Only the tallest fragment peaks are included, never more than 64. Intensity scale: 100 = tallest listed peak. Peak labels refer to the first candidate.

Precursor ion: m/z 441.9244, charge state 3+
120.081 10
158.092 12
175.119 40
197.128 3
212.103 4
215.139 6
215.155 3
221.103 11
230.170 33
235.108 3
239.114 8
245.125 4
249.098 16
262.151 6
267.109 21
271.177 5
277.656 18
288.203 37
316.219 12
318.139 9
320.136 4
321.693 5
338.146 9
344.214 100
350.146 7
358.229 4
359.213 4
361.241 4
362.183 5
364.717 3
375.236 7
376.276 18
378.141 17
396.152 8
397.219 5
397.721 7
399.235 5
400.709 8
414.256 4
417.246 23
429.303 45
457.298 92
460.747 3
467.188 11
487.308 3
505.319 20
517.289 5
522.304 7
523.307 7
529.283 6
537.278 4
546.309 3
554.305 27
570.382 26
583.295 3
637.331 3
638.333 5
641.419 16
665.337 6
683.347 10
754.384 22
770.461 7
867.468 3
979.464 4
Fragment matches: {"y1-NH3": 158.092, "y1": 175.119, "intact tag": 230.170, "EH-CO internal": 239.114, "EH-H2O internal": 249.098, "EH internal": 267.109, "y2-NH3": 271.177, "y4 2+": 277.656, "y2": 288.203, "a1": 316.219, "AEH-H2O internal": 320.136, "AEH internal": 338.146, "b1": 344.214, "EHE-H2O internal": 378.141, "EHE internal": 396.152, "y3-H2O": 399.235, "y3": 417.246, "a2": 429.303, "b2": 457.298, "AEHE internal": 467.188, "y4-NH3": 537.278, "y4": 554.305, "b3": 570.382, "b4": 641.419, "y5-H2O": 665.337, "y5": 683.347, "y6": 754.384, "b5": 770.461, "y7": 867.468}
Peptide call: [+229.1629]-NIIAEHEIR
Assignment confidence: high, 99%
Modifications: a TMT 6/10/11-plex tag on the N-terminus; Theoretical neutral mass: 1322.7509 Da; Share of listed intensity explained: 75%; Bonds covered: 8 of 8; Observed mass: 1322.751 Da; Stretches of unproven order: none

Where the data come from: Sample organism: Rattus norvegicus. Sample conditions: material: whole brain. Enzyme used for proteolysis: trypsin. Precursors were fragmented using HCD; instrument: Orbitrap Fusion.